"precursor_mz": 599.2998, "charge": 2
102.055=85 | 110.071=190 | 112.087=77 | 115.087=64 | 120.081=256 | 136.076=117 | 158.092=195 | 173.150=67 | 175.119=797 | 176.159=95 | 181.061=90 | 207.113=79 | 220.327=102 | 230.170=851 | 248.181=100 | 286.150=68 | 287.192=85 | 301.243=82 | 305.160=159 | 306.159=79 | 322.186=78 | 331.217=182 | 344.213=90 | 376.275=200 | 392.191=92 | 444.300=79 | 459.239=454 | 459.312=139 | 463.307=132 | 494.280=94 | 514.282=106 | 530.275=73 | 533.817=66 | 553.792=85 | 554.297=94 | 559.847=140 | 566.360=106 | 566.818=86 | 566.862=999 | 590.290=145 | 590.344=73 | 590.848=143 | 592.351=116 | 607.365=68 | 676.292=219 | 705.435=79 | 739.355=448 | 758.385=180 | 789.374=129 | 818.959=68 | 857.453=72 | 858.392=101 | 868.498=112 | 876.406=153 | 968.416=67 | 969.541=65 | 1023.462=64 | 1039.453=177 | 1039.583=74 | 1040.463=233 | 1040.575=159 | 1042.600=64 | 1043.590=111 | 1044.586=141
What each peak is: 175.119 = y1 +R; 322.186 = y2 +F; 739.355 = y6; 287.192 = b1 +[TMT6plex]-G; 344.213 = b2 +G; 459.239 = b3 +N[Deamidated]; 676.292 = b5 +GC[Carbamidomethyl]; 789.374 = b6 +L; 876.406 = b7 +S; 158.092 = y1-NH3; 305.160 = y2-NH3; 392.191 = y3-NH3; 858.392 = b7-H2O; 590.290 = precursor-H2O^2; 112.087 = imm R-NH3; 120.081 = imm F; 230.170 = intact tag
Top candidate: [TMT6plex]-GGN[Deamidated]GC[Carbamidomethyl]LSFR
Certainty: 99%
Formula: C47[13C]4H81N14[15N]O16S
Monoisotopic mass: 1196.5811 Da
Precursor error: +3.3 ppm
Share of listed intensity explained: 42%
Bond coverage: 7 of 8
From protein: GTPase Obg (obg, A0A6P1ZH00)
Position in protein: 16-24
Taxon: Oceanidesulfovibrio marinus
Order not shown by the fragments: G4-C5

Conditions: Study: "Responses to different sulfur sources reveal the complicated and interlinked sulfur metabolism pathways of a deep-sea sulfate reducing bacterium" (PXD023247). Taxonomy: Oceanidesulfovibrio marinus. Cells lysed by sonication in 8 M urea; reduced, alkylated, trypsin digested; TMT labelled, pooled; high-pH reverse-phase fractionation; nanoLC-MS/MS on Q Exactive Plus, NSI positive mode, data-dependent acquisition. Digestion protease: trypsin. These are HCD spectra acquired on Q Exactive Plus.